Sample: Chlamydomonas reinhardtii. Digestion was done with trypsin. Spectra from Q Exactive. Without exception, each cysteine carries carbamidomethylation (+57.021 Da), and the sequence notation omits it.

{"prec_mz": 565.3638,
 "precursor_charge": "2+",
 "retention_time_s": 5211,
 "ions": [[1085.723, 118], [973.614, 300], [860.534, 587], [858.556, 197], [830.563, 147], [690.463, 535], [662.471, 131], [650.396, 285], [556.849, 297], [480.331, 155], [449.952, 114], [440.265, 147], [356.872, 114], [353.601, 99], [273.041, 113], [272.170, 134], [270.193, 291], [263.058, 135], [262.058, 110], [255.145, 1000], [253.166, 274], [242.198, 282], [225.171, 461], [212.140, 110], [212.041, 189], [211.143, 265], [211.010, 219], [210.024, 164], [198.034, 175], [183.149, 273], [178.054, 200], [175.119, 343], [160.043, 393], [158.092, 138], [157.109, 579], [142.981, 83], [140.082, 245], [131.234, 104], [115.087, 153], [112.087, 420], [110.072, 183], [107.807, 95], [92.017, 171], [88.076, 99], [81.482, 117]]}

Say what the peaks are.
175.119 -> y1 +R; 272.170 -> y2 +P; 440.265 -> y4 +PA; 650.396 -> y6 +PL; 860.534 -> y8 +PL; 973.614 -> y9 +L; 270.193 -> b2 +RL; 480.331 -> b4 +PL; 690.463 -> b6 +PL; 858.556 -> b8 +PA; 157.109 -> y1-18; 158.092 -> y1-17; 255.145 -> y2-17; 253.166 -> b2-17; 242.198 -> a2; 662.471 -> a6; 830.563 -> a8; 556.849 -> p-17^2; 183.149 -> int(LP-28); 211.143 -> int(LP); 112.087 -> imm R-17

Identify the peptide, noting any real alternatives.
RLPLPLPAPR (confidence 0.99)

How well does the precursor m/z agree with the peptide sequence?
Since the calculated m/z is 565.3639, the error works out to -0.1 ppm.

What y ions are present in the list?
y1, y2, y4, y6, y8 and y9.

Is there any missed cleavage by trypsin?
Yes; the enzyme missed 1, after R1.

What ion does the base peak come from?
Peak m/z 255.145 -> y2-17: the last 2 residues (PR), charge 1+ after loss of ammonia.